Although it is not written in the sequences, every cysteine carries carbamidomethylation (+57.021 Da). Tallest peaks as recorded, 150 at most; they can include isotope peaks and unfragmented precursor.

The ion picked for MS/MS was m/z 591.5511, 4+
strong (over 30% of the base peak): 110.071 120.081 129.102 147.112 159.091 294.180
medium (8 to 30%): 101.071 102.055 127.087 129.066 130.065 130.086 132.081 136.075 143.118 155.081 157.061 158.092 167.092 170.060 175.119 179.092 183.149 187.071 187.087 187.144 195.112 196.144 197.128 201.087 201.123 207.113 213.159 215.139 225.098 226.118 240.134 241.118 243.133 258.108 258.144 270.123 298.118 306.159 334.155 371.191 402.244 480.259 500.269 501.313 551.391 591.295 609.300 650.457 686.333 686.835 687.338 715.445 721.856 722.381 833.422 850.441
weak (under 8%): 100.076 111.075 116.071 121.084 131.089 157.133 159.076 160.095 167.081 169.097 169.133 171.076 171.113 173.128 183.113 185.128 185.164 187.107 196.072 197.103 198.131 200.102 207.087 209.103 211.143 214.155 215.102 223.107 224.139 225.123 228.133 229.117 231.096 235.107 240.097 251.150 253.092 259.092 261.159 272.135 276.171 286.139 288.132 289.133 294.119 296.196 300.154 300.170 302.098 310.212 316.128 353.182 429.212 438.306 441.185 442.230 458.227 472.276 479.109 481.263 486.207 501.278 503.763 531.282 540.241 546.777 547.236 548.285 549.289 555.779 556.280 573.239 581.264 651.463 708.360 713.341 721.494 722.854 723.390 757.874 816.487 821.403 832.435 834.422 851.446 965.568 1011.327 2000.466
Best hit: KEEIWLSHSFNAAQIEWFK (0.99)
Matched intensity: 47%; Backbone bonds with an ion: 11 of 18; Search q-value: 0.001
What each peak is:
101.071	imm. Q
102.055	imm. E
110.071	imm. H
111.075	imm. H isotope
120.081	imm. F
121.084	imm. F isotope
129.102	y1-H2O+
130.086	y1-NH3+
131.089	y1-NH3+ isotope
147.112	y1+
159.091	imm. W
160.095	imm. W isotope
240.134	b2-H2O+
241.118	b2-NH3+
258.144	b2+
276.171	y2-H2O+
294.180	y2+
353.182	y5-NH3++
371.191	int QIE
429.212	int EIW
442.230	int AQIE
472.276	a4+
480.259	y3+
481.263	y3+ isotope
486.207	int HSFN
500.269	b4+
546.777	b9-H2O++
555.779	b9++
556.280	b9++ isotope
609.300	y4+
686.333	b11++
686.835	b11++ isotope
687.338	b11++ 2nd isotope
713.341	b12-NH3++
721.856	b12++
722.381	y5+
723.390	y5+ isotope
821.403	b14++
832.435	y6-H2O+
833.422	y6-NH3+
834.422	y6-NH3+ isotope
850.441	y6+
851.446	y6+ isotope

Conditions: Derived from Brugia malayi. Sample details: material: microfilariae; time: microfilariae; treatment: PNGase F deglycosylation in 18O water; extract: total tryptic peptides (no enrichment). The digestion used trypsin. Measured on Q Exactive (HCD).